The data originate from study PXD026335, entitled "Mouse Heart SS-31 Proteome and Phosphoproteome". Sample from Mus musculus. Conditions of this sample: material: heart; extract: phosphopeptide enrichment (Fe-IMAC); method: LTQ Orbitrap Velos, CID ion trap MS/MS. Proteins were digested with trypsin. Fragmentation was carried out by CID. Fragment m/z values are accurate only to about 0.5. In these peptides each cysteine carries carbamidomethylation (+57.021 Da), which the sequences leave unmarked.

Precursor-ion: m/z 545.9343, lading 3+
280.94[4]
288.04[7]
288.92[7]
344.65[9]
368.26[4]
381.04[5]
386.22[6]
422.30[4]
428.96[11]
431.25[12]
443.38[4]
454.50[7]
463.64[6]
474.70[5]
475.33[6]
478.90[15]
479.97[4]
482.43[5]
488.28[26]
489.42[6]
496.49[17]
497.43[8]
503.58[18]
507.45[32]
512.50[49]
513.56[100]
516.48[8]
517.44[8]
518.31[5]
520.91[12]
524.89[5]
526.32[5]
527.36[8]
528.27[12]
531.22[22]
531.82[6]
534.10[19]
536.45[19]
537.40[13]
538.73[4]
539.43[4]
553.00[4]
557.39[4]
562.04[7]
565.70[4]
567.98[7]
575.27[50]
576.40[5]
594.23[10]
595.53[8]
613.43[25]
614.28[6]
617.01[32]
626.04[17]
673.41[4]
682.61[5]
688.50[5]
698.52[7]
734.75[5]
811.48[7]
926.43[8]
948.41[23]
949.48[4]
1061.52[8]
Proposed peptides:
  AGGSLGAVS[+79.9663]PALSGGQAR - 99%
PTMs: phosphorylation on S9
Elemental formula: C64H111N22O26P
Calculated mass: 1634.7777 Da
Intensity explained: 57%
Protein: Ras-related protein Rab-12 (Rab12, P35283)
Position in protein: 12-29
Species: Mus musculus
Termini: one end was not made by the enzyme
Ion assignments: y7^2 = 344.65, b5-H2O = 368.26, b5 = 386.22, y9^2 = 428.96, y4 = 431.25, b6 = 443.38, b11^2 = 474.70, b12-H3PO4^2 = 482.43, y5 = 488.28, y5 iso1 = 489.42, y10^2 = 512.50, precursor-H3PO4^3 = 513.56, b12^2 = 531.22, y6-H2O = 557.39, y6 = 575.27, y6 iso1 = 576.40, b14-H2O^2 = 594.23, b8 = 613.43, b8 iso1 = 614.28, y13-H2O^2 = 617.01, y13^2 = 626.04, y7 = 688.50, b11 = 948.41, b11 iso1 = 949.48, b12 = 1061.52